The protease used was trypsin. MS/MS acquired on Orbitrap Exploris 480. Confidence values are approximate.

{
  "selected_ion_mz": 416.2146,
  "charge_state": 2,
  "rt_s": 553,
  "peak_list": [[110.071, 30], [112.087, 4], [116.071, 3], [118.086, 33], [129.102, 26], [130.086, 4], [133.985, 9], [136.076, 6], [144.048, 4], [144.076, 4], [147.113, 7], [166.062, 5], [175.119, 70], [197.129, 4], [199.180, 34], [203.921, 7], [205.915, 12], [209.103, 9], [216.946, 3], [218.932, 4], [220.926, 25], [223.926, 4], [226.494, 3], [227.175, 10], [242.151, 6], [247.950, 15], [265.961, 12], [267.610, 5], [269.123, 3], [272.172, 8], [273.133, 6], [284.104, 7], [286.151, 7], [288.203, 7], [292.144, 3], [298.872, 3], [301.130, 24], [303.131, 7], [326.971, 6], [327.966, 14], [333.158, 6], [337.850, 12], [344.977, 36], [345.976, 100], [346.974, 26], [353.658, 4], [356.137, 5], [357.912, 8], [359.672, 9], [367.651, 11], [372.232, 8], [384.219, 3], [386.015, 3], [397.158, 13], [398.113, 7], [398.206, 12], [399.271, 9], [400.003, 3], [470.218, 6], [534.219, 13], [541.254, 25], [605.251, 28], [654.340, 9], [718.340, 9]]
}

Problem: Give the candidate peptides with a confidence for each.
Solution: LLAHM[+15.9949]CK
ID confidence: 0.99
Not ruled out: n/a

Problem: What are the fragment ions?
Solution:
immonium H 110.071
y1-H2O 129.102
y1-NH3 130.086
y1 147.113
a2 199.180
b2 227.175
y4(2+) 267.610
y5(2+) 303.131
y3-CH4SO 333.158
int AHM[+15.9949] 356.137
y6(2+) 359.672
prec-CH4SO(2+) 384.219
y3 397.158
y4-CH4SO 470.218
y4 534.219
y5-CH4SO 541.254
y5 605.251
y6-CH4SO 654.340
y6 718.340

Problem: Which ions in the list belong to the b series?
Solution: b2.

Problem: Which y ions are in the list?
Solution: y1, y3, y4, y5 and y6.

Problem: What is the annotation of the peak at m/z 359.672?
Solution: m/z 359.672, ion y6(2+), the last 6 residues (LAHMCK), charge 2+.